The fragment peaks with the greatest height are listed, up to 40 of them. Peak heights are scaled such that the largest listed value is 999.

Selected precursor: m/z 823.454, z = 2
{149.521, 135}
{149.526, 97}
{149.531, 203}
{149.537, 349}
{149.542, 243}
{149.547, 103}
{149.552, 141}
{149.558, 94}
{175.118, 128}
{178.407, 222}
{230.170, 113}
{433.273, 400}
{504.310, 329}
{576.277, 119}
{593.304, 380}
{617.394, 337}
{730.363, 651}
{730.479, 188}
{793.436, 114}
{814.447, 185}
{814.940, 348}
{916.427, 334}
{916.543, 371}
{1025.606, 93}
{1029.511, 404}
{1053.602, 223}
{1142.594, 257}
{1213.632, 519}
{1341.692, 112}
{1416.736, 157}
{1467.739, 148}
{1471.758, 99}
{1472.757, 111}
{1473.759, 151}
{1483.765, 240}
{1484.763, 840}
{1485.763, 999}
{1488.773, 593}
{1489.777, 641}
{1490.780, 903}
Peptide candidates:
- [TMTpro]-QAILGEHPSSFR	99%
Mods: a TMTpro tag on the N-terminus
Molecular formula: C67[13C]7H117N19[15N]2O21
Calculated mass: 1644.8908 Da
From protein: Heterogeneous nuclear ribonucleoprotein L-like (HNRNPLL, Q8WVV9)
Location: 276-287
Measured neutral mass: 1644.893 Da
Peak assignments:
175.118 → y1
433.273 → b1
504.310 → b2
576.277 → y5-NH3
593.304 → y5
617.394 → b3
730.363 → y6
730.479 → b4
814.447 → parent-H2O++
814.940 → parent-NH3++
916.427 → y8
916.543 → b6
1025.606 → a7
1029.511 → y9
1053.602 → b7
1142.594 → y10
1213.632 → y11

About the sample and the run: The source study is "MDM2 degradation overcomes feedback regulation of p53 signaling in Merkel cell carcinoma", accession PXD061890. Sample source (organism): Homo sapiens. Enzymatic digestion was performed using trypsin. The measurements used Orbitrap Fusion Lumos as the mass spectrometer and HCD for fragmentation.